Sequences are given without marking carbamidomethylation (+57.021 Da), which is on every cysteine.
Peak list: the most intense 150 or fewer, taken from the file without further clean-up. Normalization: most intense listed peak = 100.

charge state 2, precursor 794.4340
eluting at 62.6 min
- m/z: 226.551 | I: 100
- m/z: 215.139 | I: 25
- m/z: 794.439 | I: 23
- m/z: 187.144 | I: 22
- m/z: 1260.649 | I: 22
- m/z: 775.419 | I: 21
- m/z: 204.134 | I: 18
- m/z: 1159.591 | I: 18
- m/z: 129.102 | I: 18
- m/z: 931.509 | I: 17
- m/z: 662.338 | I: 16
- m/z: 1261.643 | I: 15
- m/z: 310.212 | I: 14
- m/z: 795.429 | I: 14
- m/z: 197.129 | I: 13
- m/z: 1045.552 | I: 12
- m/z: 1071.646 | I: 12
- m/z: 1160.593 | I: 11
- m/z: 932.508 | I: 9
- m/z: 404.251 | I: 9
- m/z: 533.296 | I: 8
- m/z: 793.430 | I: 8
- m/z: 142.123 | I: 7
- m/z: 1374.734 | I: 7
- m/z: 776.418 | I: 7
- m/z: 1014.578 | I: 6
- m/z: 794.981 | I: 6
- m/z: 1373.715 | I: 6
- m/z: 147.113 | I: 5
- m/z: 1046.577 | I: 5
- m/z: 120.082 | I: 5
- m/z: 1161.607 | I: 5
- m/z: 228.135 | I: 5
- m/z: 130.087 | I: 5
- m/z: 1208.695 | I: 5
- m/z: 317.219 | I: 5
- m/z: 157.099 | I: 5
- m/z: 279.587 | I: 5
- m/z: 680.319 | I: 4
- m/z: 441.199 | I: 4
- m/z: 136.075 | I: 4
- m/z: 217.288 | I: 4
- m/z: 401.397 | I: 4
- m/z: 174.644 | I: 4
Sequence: ITLTNNGVIEESLGK
Match probability: 99%
Modified residues: none | Calculated mass: 1586.8516 Da | Mass error: +1.2 ppm | Explained intensity: 56% | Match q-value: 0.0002 | Protein: 60S ribosomal protein L7 (FOMPIDRAFT_1024565, S8E162) | Neutral mass: 1586.853 Da
Explained peaks:
ion	m/z
y1-H2O	129.102
y1-NH3	130.087
y1	147.113
int. GV	157.099
a2	187.144
b2-H2O	197.129
y2	204.134
b2	215.139
b3-H2O	310.212
y3	317.219
y4	404.251
y5	533.296
y6	662.338
y7	775.419
y7 M+1	776.418
y9	931.509
y9 M+1	932.508
y10	1045.552
y11	1159.591
y11 M+1	1160.593
y12	1260.649
y12 M+1	1261.643
y13	1373.715

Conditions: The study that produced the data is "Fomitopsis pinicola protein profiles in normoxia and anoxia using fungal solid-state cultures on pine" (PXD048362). Sample species: Fomitopsis pinicola. The sample was digested using trypsin. Mass spectrometer used: Orbitrap Exploris 480.